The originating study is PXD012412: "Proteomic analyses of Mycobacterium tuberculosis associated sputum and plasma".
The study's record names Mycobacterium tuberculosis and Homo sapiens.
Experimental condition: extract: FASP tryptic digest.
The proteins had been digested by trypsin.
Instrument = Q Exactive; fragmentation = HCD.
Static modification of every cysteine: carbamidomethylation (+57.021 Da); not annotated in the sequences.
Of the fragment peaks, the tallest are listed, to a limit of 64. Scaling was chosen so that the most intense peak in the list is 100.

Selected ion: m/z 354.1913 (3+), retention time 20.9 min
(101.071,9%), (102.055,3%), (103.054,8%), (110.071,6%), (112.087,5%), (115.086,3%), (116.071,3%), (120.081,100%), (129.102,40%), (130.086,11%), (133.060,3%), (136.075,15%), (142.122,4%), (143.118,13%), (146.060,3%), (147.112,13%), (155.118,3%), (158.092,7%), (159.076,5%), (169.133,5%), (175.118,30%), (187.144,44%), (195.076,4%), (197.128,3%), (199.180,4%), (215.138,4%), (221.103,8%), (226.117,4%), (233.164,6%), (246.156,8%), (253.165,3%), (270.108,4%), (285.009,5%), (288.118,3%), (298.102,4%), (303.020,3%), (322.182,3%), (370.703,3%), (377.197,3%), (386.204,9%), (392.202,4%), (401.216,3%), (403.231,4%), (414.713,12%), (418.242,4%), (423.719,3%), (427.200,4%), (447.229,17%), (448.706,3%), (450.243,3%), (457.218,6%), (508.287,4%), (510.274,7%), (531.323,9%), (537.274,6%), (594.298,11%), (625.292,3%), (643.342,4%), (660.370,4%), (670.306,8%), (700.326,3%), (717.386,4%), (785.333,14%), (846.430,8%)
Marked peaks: -
Suggested sequence: no reliable match